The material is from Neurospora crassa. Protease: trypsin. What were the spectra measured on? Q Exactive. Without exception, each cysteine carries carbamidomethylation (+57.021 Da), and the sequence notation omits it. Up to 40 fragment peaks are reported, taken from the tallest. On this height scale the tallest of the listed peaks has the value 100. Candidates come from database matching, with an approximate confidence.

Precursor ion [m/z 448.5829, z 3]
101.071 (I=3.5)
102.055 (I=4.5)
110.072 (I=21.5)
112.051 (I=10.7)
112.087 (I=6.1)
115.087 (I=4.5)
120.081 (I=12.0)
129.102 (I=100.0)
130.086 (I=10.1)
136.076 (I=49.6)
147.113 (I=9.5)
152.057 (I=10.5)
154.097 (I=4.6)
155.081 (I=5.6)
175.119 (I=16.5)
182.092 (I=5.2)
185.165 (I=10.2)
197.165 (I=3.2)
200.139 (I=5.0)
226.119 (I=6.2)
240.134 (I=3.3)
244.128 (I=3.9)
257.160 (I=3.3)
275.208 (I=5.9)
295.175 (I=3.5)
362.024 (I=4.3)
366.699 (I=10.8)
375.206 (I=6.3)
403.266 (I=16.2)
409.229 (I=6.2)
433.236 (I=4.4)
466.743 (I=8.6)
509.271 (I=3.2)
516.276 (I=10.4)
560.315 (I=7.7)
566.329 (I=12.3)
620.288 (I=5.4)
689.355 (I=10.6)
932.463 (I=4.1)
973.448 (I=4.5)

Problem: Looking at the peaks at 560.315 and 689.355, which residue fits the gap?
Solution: The residue matching the gap of 129.040 is glutamate (E), residue mass 129.043.

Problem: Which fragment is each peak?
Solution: y1 (175.119) | y4 (560.315) | y5 (689.355) | y6^2 (409.229) | y7^2 (466.743) | y8^2 (516.276) | b2-H2O (182.092) | b3-H2O (295.175) | b5-H2O (509.271) | a1 (101.071) | immonium E (102.055) | immonium R-NH3 (112.087)

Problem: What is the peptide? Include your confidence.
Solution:
1. QALVDKEEQKR 99%